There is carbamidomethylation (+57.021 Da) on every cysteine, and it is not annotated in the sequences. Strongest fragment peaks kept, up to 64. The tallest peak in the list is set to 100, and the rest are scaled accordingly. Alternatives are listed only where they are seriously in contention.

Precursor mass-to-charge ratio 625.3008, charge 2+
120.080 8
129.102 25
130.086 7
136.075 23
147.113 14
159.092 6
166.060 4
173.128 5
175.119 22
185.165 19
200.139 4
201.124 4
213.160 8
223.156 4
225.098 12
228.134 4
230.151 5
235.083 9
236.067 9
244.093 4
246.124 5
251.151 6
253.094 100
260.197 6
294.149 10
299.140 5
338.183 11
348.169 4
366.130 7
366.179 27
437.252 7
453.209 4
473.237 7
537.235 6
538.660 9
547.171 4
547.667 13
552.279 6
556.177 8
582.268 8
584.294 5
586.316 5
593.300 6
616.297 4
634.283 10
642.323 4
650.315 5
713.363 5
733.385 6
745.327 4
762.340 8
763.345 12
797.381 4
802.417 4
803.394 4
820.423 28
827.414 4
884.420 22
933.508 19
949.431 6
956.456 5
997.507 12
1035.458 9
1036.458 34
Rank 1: DHISFINEM[+15.9949]K - 0.99
Calculated monoisotopic mass: 1248.5809 Da | Explained intensity: 61% | Backbone bonds with an ion: 8 of 9 | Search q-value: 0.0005
Annotated peaks:
y1 +K	147.113
y2 +M[+15.9949]	294.149
y4 +NE	537.235
y5 +I	650.315
y6 +F	797.381
y7 +S	884.420
y8 +I	997.507
b2 +DH	253.094
b3 +I	366.179
b4 +S	453.209
b6 +FI	713.363
b7 +N	827.414
b8 +E	956.456
y1-H2O	129.102
y1-NH3	130.086
y2-CH4SO	230.151
y4-CH4SO	473.237
y6-CH4SO	733.385
y7-CH4SO	820.423
y8-CH4SO	933.508
b2-H2O	235.083
b3-H2O	348.169
b5-H2O	582.268
a2	225.098
a3	338.183
precursor-CH4SO^2	593.300
precursor-H2O^2	616.297
int IS-CO	173.128
int IN-CO	200.139
int IS	201.124
int HI-CO	223.156
int IN	228.134
int NE	244.093
int HI	251.151
immonium F	120.080

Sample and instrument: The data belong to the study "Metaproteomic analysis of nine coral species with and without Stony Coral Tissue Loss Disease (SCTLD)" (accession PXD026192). Sample details: organism: Meandrina meandrites; material: coral nubbin (tissue with skeleton). Proteolysis was carried out with trypsin. Source instrument: Orbitrap Fusion Lumos.